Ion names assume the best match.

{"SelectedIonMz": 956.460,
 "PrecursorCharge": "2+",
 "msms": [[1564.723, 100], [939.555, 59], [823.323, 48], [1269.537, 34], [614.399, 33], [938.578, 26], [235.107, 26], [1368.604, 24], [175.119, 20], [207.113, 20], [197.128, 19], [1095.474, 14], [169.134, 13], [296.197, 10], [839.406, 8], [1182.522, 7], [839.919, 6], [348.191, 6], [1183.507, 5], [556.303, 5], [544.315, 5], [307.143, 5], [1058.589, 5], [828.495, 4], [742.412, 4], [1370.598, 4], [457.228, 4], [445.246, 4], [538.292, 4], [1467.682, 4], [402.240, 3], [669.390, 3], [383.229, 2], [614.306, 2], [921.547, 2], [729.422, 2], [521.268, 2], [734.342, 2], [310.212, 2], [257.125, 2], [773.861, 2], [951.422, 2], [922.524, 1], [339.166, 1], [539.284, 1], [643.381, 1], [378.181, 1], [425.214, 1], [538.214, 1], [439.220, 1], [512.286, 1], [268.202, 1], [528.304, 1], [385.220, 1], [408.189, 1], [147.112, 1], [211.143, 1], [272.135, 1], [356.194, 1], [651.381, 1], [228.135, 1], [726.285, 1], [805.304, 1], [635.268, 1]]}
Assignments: 147.112 y1 +K, 307.143 y2 +C[Carbamidomethyl], 378.181 y3 +A, 538.214 y4 +C[Carbamidomethyl], 726.285 y6 +GM, 823.323 y7 +P, 951.422 y8 +K, 1095.474 y10 +GS, 1182.522 y11 +S, 1269.537 y12 +S, 635.268 y12²⁺, 1368.604 y13 +V, 1467.682 y14 +V, 734.342 y14²⁺, 1564.723 y15 +P, 839.406 y16²⁺ +L, 235.107 b2 +SF, 348.191 b3 +L, 445.246 b4 +P, 544.315 b5 +V, 643.381 b6 +V, 773.861 y15-H2O²⁺, 207.113 a2, 169.134 int(PV-CO), 197.128 int(PV), 211.143 int(LP), 296.197 int(PVV), 310.212 int(LPV), 383.229 int(PVVS)
Top hit: SFLPVVSSGSKPGMC[Carbamidomethyl]AC[Carbamidomethyl]K
Confidence: 99%
Elemental formula: C81H134N22O25S3
Monoisotopic mass: 1910.9053 Da
Intensity explained: 63%
Backbone bonds with an ion: 14 of 17
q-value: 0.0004
Protein match: Dihydropyrimidine dehydrogenase [NADP(+)] (NEMVEDRAFT_v1g190441, A7SJG5)
Taxon: Nematostella vectensis
Observed mass: 1910.905 Da
Stretches of unproven order: S1-F2, G9-S10, G13-M14

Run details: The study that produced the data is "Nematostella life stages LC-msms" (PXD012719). In terms of species, the sample is from Nematostella vectensis. Protease for the digest: trypsin. Instrument for these spectra: Q Exactive. The software merged each recognised isotope cluster into one peak at charge 1.